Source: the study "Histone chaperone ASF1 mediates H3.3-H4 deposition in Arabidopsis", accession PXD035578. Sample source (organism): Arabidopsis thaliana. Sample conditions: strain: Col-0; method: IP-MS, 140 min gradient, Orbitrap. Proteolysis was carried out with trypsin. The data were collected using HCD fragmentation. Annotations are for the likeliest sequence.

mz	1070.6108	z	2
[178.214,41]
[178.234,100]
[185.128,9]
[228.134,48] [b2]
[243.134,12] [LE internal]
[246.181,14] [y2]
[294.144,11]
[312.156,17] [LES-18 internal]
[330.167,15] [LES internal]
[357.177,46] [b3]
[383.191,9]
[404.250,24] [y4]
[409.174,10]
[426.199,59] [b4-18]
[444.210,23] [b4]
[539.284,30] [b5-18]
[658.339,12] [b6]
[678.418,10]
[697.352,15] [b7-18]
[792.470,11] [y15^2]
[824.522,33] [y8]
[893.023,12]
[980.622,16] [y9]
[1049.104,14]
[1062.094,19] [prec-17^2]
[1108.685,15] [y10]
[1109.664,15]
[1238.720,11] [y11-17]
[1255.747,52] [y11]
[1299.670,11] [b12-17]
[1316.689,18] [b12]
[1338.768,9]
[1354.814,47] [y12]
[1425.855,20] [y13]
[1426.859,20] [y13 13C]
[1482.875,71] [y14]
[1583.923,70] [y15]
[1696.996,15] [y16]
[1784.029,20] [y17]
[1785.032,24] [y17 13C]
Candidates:
1) [Carbamyl]-ALESLTGAVFQRPPLISAVK 85%
Mods: carbamylation on the N-terminus
Molecular formula: C97H162N26O28
Error: +0.9 ppm
Bonds covered: 13 of 19
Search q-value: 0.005